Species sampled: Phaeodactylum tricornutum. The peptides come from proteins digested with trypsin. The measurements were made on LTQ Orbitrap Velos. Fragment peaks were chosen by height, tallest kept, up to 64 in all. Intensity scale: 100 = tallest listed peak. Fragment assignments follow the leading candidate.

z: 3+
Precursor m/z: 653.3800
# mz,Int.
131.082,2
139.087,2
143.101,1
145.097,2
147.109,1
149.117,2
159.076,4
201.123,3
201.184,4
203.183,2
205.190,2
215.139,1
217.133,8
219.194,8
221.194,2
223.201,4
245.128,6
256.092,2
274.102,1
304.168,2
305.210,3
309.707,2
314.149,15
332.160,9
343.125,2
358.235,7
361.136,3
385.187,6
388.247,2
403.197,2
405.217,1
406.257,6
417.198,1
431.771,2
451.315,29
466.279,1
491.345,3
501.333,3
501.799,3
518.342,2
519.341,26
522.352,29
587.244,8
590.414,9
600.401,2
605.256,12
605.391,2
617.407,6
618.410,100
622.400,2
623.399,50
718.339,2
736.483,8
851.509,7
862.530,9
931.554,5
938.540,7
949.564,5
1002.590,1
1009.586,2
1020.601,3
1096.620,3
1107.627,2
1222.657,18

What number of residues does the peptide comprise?
The peptide has 13 residues.

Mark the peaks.
451.315 → y1 +K[+304.2054]
522.352 → y2 +A
623.399 → y3 +T
736.483 → y4 +I
851.509 → y5 +D
938.540 → y6 +S
1009.586 → y7 +A
406.257 → b1 +[+304.2054]-T
519.341 → b2 +L
618.410 → b3 +V
862.530 → b5 +PF
949.564 → b6 +S
1020.601 → b7 +A
1107.627 → b8 +S
1222.657 → b9 +D
605.391 → y3-18
501.333 → b2-18
600.401 → b3-18
931.554 → b6-18
1002.590 → b7-18
491.345 → a2
590.414 → a3
131.082 → int. SA-28
159.076 → int. SA
215.139 → int. IT
217.133 → int. PF-28
245.128 → int. PF
256.092 → int. ASD-18
274.102 → int. ASD
314.149 → int. PFS-18
332.160 → int. PFS
361.136 → int. SASD
403.197 → int. PFSA
417.198 → int. SDIT
605.256 → int. PFSASD
305.210 → cleaved tag

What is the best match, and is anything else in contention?
[+304.2054]-TLVPFSASDITAK[+304.2054], confident